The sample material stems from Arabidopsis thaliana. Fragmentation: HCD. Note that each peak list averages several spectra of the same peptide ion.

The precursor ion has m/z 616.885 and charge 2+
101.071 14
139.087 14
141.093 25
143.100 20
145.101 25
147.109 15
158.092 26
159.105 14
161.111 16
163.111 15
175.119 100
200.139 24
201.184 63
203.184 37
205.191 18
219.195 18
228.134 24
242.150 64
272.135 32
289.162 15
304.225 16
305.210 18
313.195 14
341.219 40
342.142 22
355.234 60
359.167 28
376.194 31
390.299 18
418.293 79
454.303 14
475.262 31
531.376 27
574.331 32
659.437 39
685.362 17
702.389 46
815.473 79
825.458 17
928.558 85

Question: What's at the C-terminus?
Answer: Arginine [R].

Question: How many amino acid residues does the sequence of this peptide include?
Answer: 8 residues in total.

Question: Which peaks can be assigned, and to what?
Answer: 175.119 is y1 +R, 289.162 is y2 +N, 376.194 is y3 +S, 475.262 is y4 +V, 574.331 is y5 +V, 702.389 is y6 +Q, 815.473 is y7 +I, 418.293 is b1 +[iTRAQ8plex]-I, 531.376 is b2 +I, 659.437 is b3 +Q, 158.092 is y1-NH3, 272.135 is y2-NH3, 359.167 is y3-NH3, 685.362 is y6-NH3, 390.299 is a1, 200.139 is internal QV-CO, 228.134 is internal QV, 242.150 is internal IQ, 341.219 is internal IQV, 101.071 is imm. Q, 305.210 is whole tag

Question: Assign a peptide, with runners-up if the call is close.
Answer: [iTRAQ8plex]-IIQVVSNR - 99%

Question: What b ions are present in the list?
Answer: b1, b2 and b3.

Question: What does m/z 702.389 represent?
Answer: Peak at m/z 702.389, assigned y6: the last 6 residues (QVVSNR), charge 1+.

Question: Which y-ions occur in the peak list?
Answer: y1, y2, y3, y4, y5, y6 and y7.

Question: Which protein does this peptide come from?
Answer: Glyceraldehyde-3-phosphate dehydrogenase GAPA1, chloroplastic (GAPA1, P25856), residues 133 to 140.